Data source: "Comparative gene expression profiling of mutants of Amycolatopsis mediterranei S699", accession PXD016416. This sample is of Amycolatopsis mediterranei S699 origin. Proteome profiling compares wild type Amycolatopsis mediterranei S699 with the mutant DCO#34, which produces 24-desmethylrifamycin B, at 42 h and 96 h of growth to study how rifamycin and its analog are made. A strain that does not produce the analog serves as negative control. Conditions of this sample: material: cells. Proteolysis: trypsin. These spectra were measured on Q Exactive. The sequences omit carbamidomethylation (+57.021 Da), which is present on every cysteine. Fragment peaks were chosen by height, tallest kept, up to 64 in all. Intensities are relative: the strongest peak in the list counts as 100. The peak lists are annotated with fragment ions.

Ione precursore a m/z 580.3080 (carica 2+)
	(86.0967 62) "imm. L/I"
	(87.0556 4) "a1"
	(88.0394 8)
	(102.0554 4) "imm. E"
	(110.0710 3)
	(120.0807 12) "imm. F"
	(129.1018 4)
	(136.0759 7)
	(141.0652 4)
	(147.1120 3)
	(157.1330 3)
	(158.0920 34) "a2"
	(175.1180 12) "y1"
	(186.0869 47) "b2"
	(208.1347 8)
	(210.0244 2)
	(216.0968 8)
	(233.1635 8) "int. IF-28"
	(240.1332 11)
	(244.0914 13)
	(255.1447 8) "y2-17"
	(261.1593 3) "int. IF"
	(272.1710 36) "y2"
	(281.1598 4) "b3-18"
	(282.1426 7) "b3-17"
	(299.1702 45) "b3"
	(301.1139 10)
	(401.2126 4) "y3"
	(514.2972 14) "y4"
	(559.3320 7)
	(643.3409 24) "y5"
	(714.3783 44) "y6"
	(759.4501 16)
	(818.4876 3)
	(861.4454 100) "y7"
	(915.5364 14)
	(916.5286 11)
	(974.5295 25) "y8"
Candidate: NAIFAELEPR (confidence 0.99)
Mods: none
Formula: C52H82N14O16
Calculated monoisotopic mass: 1158.6033 Da
Precursor mass error: -1.6 ppm
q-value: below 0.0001
Organism: Amycolatopsis mediterranei
Residues the ladder does not order: N1-A2
Probably mixed in: NEGVSIWVVR, 2+, precursor 579.82. Ions: b2 244.0914, b3 301.1139, y4 559.3320, y6 759.4501, y8 915.5364